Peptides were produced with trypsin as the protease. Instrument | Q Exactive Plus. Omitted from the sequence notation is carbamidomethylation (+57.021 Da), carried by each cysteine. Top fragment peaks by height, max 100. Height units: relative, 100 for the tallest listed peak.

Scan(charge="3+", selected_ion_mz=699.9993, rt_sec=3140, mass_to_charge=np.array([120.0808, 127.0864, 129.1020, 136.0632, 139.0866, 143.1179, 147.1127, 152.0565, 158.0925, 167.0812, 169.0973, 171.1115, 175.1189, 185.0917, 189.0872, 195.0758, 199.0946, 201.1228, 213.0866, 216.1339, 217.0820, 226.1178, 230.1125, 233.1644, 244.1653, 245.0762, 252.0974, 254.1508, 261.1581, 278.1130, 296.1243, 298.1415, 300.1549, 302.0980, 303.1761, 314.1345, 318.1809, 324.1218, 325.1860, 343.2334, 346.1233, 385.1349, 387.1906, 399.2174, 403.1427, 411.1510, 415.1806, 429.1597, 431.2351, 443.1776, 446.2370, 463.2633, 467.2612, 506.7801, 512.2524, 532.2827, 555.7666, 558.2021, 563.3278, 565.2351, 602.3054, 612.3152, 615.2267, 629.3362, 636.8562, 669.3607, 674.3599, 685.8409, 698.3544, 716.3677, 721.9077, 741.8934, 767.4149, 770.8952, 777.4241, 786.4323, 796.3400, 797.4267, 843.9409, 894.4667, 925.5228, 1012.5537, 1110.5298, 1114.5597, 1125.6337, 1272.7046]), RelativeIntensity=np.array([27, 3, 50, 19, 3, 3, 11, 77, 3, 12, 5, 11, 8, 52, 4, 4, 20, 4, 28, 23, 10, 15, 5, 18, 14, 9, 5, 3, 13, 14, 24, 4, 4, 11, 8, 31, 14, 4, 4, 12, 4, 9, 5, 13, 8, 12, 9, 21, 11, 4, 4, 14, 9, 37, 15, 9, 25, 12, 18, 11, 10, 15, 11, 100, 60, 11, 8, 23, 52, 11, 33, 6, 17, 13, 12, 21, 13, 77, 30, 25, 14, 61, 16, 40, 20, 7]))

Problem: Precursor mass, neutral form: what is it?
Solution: 2096.976 Da, found by subtracting 1.00728 from the m/z and multiplying the difference by 3.

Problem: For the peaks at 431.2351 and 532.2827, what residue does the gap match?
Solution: Subtraction gives 101.0476, which matches the residue mass of threonine (T) (101.0477).

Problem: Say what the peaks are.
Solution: 629.3362 -> y7; 797.4267 -> y9-98; 1012.5537 -> y11-98; 636.8562 -> y13-98^2; 698.3544 -> y8-98; 185.0917 -> a2; 506.7801 -> y11-98^2; 721.9077 -> y15-98^2; 314.1345 -> b3; 843.9409 -> y17-98^2; 213.0866 -> b2; 120.0808 -> immonium F; 894.4667 -> y18-98^2; 555.7666 -> y11^2; 296.1243 -> b3-18; 685.8409 -> y13^2; 216.1339 -> int(SK); 429.1597 -> b4; 786.4323 -> y16-98^2; 1125.6337 -> y12-98; 563.3278 -> y12-98^2; 233.1644 -> int(IF-28); 1110.5298 -> y11; 612.3152 -> y12^2; 512.2524 -> y10^2; 925.5228 -> y10-98; 463.2633 -> y10-98^2; 318.1809 -> int(GIF); 770.8952 -> y15^2; 399.2174 -> y9-98^2; 261.1581 -> int(IF); 796.3400 -> y8; 411.1510 -> b4-18; 558.2021 -> b5; 615.2267 -> b6; 171.1115 -> int(GI); 431.2351 -> y5; 302.0980 -> int(DEG); 217.0820 -> int(TD); 602.3054 -> b11^2; 532.2827 -> y6; 415.1806 -> int(DEGI); 245.0762 -> int(DE); 175.1189 -> y1; 403.1427 -> int(TDEG); 303.1761 -> y3; 1272.7046 -> y13-98; 230.1125 -> int(TGA); 443.1776 -> int(PTDE); 346.1233 -> int(TDE); 195.0758 -> b2-18; 300.1549 -> int(EGI); 201.1228 -> int(IS); 189.0872 -> int(TD-28); 158.0925 -> y1-17; 143.1179 -> int(GI-28)

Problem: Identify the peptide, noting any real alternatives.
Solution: DPTDEGIFISKVS(+79.97)PTGAAGR 99%

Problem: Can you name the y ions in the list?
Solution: y1, y3, y5, y6, y7, y8, y10, y11, y12, y13 and y15.

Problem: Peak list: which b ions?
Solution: b2, b3, b4, b5, b6 and b11.